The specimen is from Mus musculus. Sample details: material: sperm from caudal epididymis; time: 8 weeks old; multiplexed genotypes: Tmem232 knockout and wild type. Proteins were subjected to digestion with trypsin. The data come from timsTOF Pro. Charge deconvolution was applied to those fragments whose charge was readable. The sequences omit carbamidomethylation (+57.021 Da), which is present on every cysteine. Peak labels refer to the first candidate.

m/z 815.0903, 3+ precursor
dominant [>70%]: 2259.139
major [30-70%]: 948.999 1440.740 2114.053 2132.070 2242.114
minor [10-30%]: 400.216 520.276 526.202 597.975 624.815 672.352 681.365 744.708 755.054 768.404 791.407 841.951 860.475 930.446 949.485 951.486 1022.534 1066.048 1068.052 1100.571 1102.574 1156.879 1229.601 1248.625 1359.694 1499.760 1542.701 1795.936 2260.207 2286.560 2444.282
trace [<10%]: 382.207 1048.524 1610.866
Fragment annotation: 860.475 is y7, 1610.866 is y14, 1795.936 is y16, 948.999 is y17(2+), 1022.534 is y18(2+), 1066.048 is y19(2+), 2259.139 is y20, 400.216 is b4, 1229.601 is y11-H2O, 672.352 is y12-NH3(2+), 2114.053 is y19-NH3, 2242.114 is y20-NH3, 382.207 is b4-H2O
Putative peptide: AIQSFTNALHLQSGDKNCLVAR
Match confidence: highly likely
Modified residues: only the fixed ones
Monoisotopic mass: 2442.2438 Da
Explained intensity: 47%
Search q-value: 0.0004
From protein: Outer dynein arm-docking complex subunit 4 (Odad4, Q9D4B2)
Organism: Mus musculus
Precursor neutral mass: 2442.249 Da
Order not fixed by the main ion series: A1-I2, N7-A8, L9-D15, K16-R22